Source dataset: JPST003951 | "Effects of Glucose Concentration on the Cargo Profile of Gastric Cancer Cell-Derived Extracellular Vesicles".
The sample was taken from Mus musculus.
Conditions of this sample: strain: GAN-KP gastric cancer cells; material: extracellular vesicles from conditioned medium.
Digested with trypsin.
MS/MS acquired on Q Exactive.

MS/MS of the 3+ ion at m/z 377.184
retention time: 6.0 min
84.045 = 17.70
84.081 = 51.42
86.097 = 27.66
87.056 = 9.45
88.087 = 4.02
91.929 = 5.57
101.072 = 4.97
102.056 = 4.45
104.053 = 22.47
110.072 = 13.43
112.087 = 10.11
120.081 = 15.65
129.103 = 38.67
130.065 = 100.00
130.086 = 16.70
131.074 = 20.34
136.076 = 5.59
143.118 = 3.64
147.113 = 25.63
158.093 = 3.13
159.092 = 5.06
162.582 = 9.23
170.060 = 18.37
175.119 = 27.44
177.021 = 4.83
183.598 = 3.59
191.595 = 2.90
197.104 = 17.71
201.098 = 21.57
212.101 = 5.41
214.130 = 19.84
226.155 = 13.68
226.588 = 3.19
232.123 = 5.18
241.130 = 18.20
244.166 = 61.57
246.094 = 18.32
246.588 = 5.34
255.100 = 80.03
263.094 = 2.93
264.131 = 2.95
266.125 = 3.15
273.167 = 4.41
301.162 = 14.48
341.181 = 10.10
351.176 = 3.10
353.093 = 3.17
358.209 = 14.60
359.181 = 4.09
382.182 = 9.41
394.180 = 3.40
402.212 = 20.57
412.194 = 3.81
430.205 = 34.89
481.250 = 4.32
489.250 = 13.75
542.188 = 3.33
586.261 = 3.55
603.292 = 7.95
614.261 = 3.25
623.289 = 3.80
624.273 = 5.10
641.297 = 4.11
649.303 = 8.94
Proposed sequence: GRSEPNMNPK
Reliability: high
Modifications: none
Elemental formula: C45H76N16O16S
Calculated monoisotopic mass: 1128.5346 Da
Bonds covered: 8 of 9
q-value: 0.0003
Fragment assignments:
84.045 = 17.70 (imm(E-H2O))
84.081 = 51.42 (imm(K-NH3))
86.097 = 27.66 (n/a)
87.056 = 9.45 (imm(N))
88.087 = 4.02 (n/a)
91.929 = 5.57 (n/a)
101.072 = 4.97 (n/a)
102.056 = 4.45 (imm(E))
104.053 = 22.47 (imm(M))
110.072 = 13.43 (n/a)
112.087 = 10.11 (imm(R-NH3))
120.081 = 15.65 (n/a)
129.103 = 38.67 (y1-H2O)
130.065 = 100.00 (n/a)
130.086 = 16.70 (y1-NH3)
131.074 = 20.34 (n/a)
136.076 = 5.59 (n/a)
143.118 = 3.64 (n/a)
147.113 = 25.63 (y1)
158.093 = 3.13 (n/a)
159.092 = 5.06 (n/a)
162.582 = 9.23 (n/a)
170.060 = 18.37 (n/a)
175.119 = 27.44 (n/a)
177.021 = 4.83 (n/a)
183.598 = 3.59 (n/a)
191.595 = 2.90 (n/a)
197.104 = 17.71 (b2-NH3)
201.098 = 21.57 (n/a)
212.101 = 5.41 (n/a)
214.130 = 19.84 (b2)
226.155 = 13.68 (y2-H2O)
226.588 = 3.19 (n/a)
232.123 = 5.18 (n/a)
241.130 = 18.20 (n/a)
244.166 = 61.57 (y2)
246.094 = 18.32 (n/a)
246.588 = 5.34 (n/a)
255.100 = 80.03 (n/a)
263.094 = 2.93 (n/a)
264.131 = 2.95 (b5 2+)
266.125 = 3.15 (n/a)
273.167 = 4.41 (a3)
301.162 = 14.48 (b3)
341.181 = 10.10 (y3-NH3)
351.176 = 3.10 (n/a)
353.093 = 3.17 (n/a)
358.209 = 14.60 (y3)
359.181 = 4.09 (n/a)
382.182 = 9.41 (n/a)
394.180 = 3.40 (n/a)
402.212 = 20.57 (a4)
412.194 = 3.81 (b4-H2O)
430.205 = 34.89 (b4)
481.250 = 4.32 (n/a)
489.250 = 13.75 (y4)
542.188 = 3.33 (n/a)
586.261 = 3.55 (y5-NH3)
603.292 = 7.95 (y5)
614.261 = 3.25 (n/a)
623.289 = 3.80 (b6-H2O)
624.273 = 5.10 (b6-NH3)
641.297 = 4.11 (b6)
649.303 = 8.94 (n/a)